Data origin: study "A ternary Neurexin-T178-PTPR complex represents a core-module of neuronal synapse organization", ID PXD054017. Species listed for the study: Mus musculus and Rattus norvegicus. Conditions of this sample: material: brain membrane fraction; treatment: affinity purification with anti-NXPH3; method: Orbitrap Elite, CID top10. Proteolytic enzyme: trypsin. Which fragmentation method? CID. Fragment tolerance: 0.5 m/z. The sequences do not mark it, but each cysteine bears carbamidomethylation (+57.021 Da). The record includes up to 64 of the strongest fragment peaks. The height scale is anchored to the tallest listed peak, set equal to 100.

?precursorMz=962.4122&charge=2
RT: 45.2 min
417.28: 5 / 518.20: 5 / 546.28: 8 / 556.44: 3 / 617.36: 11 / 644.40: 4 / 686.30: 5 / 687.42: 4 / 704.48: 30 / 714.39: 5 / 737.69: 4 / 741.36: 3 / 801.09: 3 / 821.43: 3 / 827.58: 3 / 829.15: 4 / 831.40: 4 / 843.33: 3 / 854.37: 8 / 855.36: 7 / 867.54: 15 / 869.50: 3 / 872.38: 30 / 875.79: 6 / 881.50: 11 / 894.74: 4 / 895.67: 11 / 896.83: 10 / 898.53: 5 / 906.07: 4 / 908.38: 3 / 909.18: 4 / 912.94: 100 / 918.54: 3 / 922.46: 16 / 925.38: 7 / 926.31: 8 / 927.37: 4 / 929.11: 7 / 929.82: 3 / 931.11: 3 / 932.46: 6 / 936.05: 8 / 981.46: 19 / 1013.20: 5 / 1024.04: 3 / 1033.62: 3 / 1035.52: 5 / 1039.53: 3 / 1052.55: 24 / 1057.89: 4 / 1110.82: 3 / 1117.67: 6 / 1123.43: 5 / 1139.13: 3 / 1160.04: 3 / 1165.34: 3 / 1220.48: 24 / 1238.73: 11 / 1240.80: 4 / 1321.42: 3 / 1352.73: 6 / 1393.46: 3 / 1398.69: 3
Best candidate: (fo)-QASEQNWANYSAEQNR
ID confidence: likely
Other contenders: QAS(fo)EQNWANYSAEQNR [unlikely]
Measured neutral mass: 1922.810 Da
Identified fragments (top candidate): 872.38 b7; 704.48 y6; 1220.48 b10; 1052.55 y9; 981.46 y8; 867.54 y7; 1238.73 y10; 617.36 y5; 926.31 b8-NH3; 546.28 y4; 854.37 b7-H2O; 925.38 b8-H2O; 1352.73 y11; 1035.52 y9-NH3; 417.28 y3; 927.37 b8-NH3 M+1; 1039.53 b9-H2O